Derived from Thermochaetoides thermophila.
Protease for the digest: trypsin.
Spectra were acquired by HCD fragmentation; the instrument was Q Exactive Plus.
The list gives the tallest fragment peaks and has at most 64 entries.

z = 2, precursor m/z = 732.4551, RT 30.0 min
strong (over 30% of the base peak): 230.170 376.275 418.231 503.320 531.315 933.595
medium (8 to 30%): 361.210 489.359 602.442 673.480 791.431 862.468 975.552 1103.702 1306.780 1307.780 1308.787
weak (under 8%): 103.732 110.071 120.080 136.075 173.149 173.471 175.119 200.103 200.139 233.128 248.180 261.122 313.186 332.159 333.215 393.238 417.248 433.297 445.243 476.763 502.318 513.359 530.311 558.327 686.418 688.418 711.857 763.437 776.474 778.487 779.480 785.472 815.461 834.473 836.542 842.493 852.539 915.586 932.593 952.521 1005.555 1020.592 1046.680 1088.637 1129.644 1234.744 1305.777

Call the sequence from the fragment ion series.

Given a precursor m/z of 732.4551 and a charge of 2+, the neutral mass equals 1462.896 Da.

y ions: C-terminus first, starting mass water plus a proton (19.018):
y1 376.275: +357.257 = K(+229.16)
y2 489.359: +113.084 = L/I
y3 602.442: +113.083 = L/I
y4 673.480: +71.038 = A
y5 836.542: +163.062 = Y
y6 933.595: +97.053 = P
y7 1046.680: +113.085 = L/I
y8 1103.702: +57.022 = G
Intact peptide (MH+) less the final y ion: 360.20 = M with the terminal +229.16

b fragments, read from the N-terminus, starting with one proton (1.007):
b1 361.210: +360.203 = M with the terminal +229.16
b2 418.231: +57.021 = G
b3 531.315: +113.084 = L/I
b5 791.431: +260.116 = a gap that could be L/I + M(+15.99), or P + Y
b6 862.468: +71.037 = A
b7 975.552: +113.084 = L/I
b8 1088.637: +113.085 = L/I
Step from the final b ion to the whole peptide (MH+ - H2O): 357.26 = K(+229.16)

The matching sequence is (+229.16)-MGIPYAIIK(+229.16), which has a calculated mass of 1462.899 Da. The mass differences alone cannot distinguish L from I.

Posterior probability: 0.99
Ion assignments:
m/z 376.275: y1+
m/z 489.359: y2+
m/z 602.442: y3+
m/z 673.480: y4+
m/z 836.542: y5+
m/z 933.595: y6+
m/z 1046.680: y7+
m/z 1103.702: y8+
m/z 361.210: b1+
m/z 418.231: b2+
m/z 531.315: b3+
m/z 791.431: b5+
m/z 862.468: b6+
m/z 975.552: b7+
m/z 1088.637: b8+
m/z 333.215: a1+
m/z 503.320: a3+
m/z 763.437: a5+
m/z 834.473: a6+
m/z 233.128: internal PY-CO
m/z 261.122: internal PY
m/z 332.159: internal PYA
m/z 445.243: internal IPYA
m/z 558.327: internal PYAII
m/z 136.075: Imm-Y
m/z 230.170: cleaved tag